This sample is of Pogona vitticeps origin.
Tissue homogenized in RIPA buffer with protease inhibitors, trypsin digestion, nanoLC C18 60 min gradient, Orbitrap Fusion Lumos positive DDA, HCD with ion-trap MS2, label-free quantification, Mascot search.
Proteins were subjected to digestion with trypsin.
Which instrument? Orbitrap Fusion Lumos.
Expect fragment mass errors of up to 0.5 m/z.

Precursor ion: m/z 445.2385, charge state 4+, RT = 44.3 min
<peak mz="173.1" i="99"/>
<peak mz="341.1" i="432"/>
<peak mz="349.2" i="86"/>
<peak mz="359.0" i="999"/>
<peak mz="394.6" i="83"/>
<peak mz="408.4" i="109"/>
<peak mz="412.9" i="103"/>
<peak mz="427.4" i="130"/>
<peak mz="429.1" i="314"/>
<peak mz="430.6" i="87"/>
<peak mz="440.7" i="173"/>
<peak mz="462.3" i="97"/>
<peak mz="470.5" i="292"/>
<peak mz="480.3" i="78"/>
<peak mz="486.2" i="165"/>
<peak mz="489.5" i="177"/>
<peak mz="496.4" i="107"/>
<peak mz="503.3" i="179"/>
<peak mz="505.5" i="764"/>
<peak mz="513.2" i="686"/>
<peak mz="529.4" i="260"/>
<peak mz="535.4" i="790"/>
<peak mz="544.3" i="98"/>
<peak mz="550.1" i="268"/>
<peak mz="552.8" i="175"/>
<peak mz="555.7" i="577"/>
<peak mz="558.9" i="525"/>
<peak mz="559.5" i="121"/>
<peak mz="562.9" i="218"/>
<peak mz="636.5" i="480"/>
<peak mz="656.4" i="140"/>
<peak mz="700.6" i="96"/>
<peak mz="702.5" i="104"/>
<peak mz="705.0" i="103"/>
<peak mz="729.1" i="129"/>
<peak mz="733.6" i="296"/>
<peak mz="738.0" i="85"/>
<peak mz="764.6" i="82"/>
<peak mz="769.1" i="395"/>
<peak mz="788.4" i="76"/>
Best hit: IKAGHFDERYVLSSR
Confidence: 0.99
Modified residues: none
Formula: C79H124N24O23
Monoisotopic mass: 1776.9271 Da
Matched intensity: 49%
Cleavages seen: 10 of 14
Organism: Pogona vitticeps
Neutral mass: 1776.925 Da
Residues the ladder does not order: E8-V11
Ion assignments: 535.4 [b_14³⁺]; 505.5 [y_8²⁺]; 513.2 [y_13³⁺]; 555.7 [y_14³⁺]; 636.5 [y_10²⁺]; 769.1 [y_13²⁺]; 733.6 [y_12²⁺]; 470.5 [y_11³⁺]; 562.9 [y_9²⁺]; 496.4 [y_8-H2O²⁺]; 705.0 [y_11²⁺]; 544.3 [y_5-NH3]; 462.3 [y_4]; 349.2 [y_3]